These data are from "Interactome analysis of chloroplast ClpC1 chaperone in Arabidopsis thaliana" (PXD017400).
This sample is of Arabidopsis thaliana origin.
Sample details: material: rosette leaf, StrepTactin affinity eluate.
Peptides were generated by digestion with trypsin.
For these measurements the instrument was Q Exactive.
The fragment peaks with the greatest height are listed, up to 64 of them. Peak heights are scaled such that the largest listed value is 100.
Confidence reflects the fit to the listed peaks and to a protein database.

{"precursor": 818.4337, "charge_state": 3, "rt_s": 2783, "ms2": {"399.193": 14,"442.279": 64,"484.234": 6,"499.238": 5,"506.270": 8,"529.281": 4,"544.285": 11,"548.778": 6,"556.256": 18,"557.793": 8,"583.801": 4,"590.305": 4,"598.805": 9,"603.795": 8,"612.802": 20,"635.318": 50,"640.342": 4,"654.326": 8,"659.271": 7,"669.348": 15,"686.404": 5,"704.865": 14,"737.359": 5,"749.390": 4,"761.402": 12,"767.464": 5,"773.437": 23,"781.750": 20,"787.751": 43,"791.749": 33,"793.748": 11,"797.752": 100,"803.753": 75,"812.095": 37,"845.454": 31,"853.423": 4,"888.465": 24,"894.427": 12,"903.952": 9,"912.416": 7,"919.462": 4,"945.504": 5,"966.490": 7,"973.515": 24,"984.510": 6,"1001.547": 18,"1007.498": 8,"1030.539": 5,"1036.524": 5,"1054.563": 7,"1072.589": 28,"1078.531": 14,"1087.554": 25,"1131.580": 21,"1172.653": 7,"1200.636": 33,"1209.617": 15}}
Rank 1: RSVYEPLQTGLIAIDSMIPIGR and an aluminium ion in place of three protons (+23.958 Da), position not fixed by the fragments (prob. 90%)
Protein's organism: Arabidopsis thaliana
Fragment annotation:
y4	442.279
b4	506.270
y10++	548.778
b5	635.318
y6	686.404
y7	773.437
b7	845.454
y8	912.416
b8	973.515
y9-H2O	1007.498
y10-H2O	1078.531
b10	1131.580
y11	1209.617